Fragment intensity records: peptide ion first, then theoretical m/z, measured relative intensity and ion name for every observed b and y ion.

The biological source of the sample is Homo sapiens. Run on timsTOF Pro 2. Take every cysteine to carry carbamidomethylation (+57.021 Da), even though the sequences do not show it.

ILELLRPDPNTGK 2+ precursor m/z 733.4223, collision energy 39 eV
305.182 | 50 "y3"; 356.218 | 24 "b3"; 419.225 | 42 "y4"; 469.302 | 24 "b4"; 516.278 | 100 "y5"
582.386 | 21 "b5"; 631.305 | 23 "y6"; 728.357 | 39 "y7"; 738.487 | 33 "b6"; 835.540 | 24 "b7"
884.458 | 24 "y8"; 950.567 | 75 "b8"; 997.543 | 38 "y9"; 1110.627 | 35 "y10"; 1161.663 | 25 "b10"
1239.669 | 26 "y11"; 1262.710 | 13 "b11"; 1319.732 | 24 "b12"; 1352.753 | 10 "y12"

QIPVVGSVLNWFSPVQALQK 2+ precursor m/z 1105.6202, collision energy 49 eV
339.203 | 62 "b3"; 388.255 | 48 "y3"; 459.293 | 77 "y4"; 537.340 | 45 "b5"; 587.351 | 81 "y5"
594.361 | 75 "b6"; 681.393 | 58 "b7"; 686.420 | 35 "y6"; 780.461 | 39 "b8"; 783.472 | 69 "y7"
870.504 | 65 "y8"; 893.545 | 80 "b9"; 1007.588 | 48 "b10"; 1017.573 | 46 "y9"; 1193.668 | 91 "b11"
1203.652 | 47 "y10"; 1317.695 | 59 "y11"; 1340.736 | 100 "b12"; 1430.779 | 25 "y12"

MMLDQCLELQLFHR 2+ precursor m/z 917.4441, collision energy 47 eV
263.088 | 77 "b2"; 312.178 | 81 "y2"; 376.172 | 32 "b3"; 459.246 | 73 "y3"; 491.199 | 38 "b4"
572.330 | 94 "y4"; 619.258 | 24 "b5"; 700.389 | 100 "y5"; 779.288 | 38 "b6"; 813.473 | 26 "y6"
892.373 | 28 "b7"; 942.516 | 46 "y7"; 1021.415 | 26 "b8"; 1055.600 | 43 "y8"; 1134.499 | 46 "b9"
1215.630 | 76 "y9"; 1262.558 | 18 "b10"; 1343.689 | 39 "y10"; 1458.716 | 35 "y11"; 1571.800 | 26 "y12"

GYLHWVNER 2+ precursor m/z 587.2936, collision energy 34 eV
304.162 | 48 "y2"; 418.204 | 18 "y3"; 471.235 | 17 "b4"; 517.273 | 42 "y4"; 657.314 | 30 "b5"
703.352 | 100 "y5"; 840.411 | 43 "y6"; 870.426 | 31 "b7"; 953.495 | 12 "y7"; 1116.558 | 3 "y8"

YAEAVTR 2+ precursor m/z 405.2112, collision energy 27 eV
276.167 | 24 "y2"; 375.235 | 29 "y3"; 446.272 | 59 "y4"; 534.256 | 8 "b5"; 575.315 | 100 "y5"
646.352 | 72 "y6"

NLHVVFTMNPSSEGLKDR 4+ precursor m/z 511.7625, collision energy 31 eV
365.193 | 83 "b3"; 402.714 | 4 "y7++"; 418.241 | 45 "y3"; 446.230 | 50 "y8++"; 464.262 | 79 "b4"
494.757 | 100 "y9++"; 531.325 | 37 "y4"; 551.778 | 64 "y10++"; 563.330 | 80 "b5"; 588.346 | 45 "y5"
667.822 | 64 "y12++"; 710.398 | 43 "b6"; 717.389 | 40 "y6"; 741.356 | 35 "y13++"; 804.421 | 45 "y7"
811.446 | 57 "b7"; 891.453 | 90 "y8"; 942.487 | 25 "b8"; 988.506 | 24 "y9"; 1102.549 | 20 "y10"
1233.589 | 29 "y11"

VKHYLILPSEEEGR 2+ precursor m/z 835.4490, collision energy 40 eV
365.230 | 94 "b3"; 490.226 | 37 "y4"; 528.293 | 85 "b4"; 641.377 | 54 "b5"; 754.461 | 97 "b6"
803.353 | 100 "y7"; 867.545 | 57 "b7"; 916.437 | 52 "y8"; 1029.521 | 53 "y9"; 1142.605 | 7 "y10"
1305.668 | 90 "y11"

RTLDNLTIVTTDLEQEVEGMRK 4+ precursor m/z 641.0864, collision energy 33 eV
371.240 | 20 "b3"; 407.725 | 29 "b7++"; 486.267 | 21 "b4"; 491.276 | 41 "y4"; 553.269 | 31 "y9++"
564.325 | 16 "b10++"; 600.310 | 100 "b5"; 609.811 | 25 "y10++"; 620.318 | 14 "y5"; 667.324 | 33 "y11++"
713.394 | 32 "b6"; 717.848 | 33 "y12++"; 719.387 | 19 "y6"; 768.372 | 44 "y13++"; 814.442 | 6 "b7"
817.906 | 74 "y14++"; 848.429 | 6 "y7"; 874.448 | 19 "y15++"; 924.972 | 22 "y16++"; 927.526 | 8 "b8"
976.488 | 20 "y8"; 1026.594 | 11 "b9"; 1105.531 | 17 "y9"; 1218.615 | 6 "y10"; 1333.642 | 9 "y11"
1434.689 | 7 "y12"

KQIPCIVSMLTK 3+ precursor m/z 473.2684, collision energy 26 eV
314.168 | 49 "b5++"; 361.245 | 30 "y3"; 370.245 | 38 "b3"; 463.760 | 52 "b8++"; 467.298 | 33 "b4"
492.285 | 22 "y4"; 579.317 | 64 "y5"; 581.322 | 13 "y10++"; 627.328 | 29 "b5"; 645.351 | 46 "y11++"
678.385 | 100 "y6"; 740.412 | 34 "b6"; 791.470 | 32 "y7"; 951.500 | 27 "y8"

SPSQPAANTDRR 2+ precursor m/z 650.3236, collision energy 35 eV
272.124 | 68 "b3"; 497.235 | 76 "b5"; 753.353 | 79 "b8"; 803.412 | 48 "y7"; 854.400 | 76 "b9"
1028.523 | 8 "y9"; 1125.528 | 100 "b11"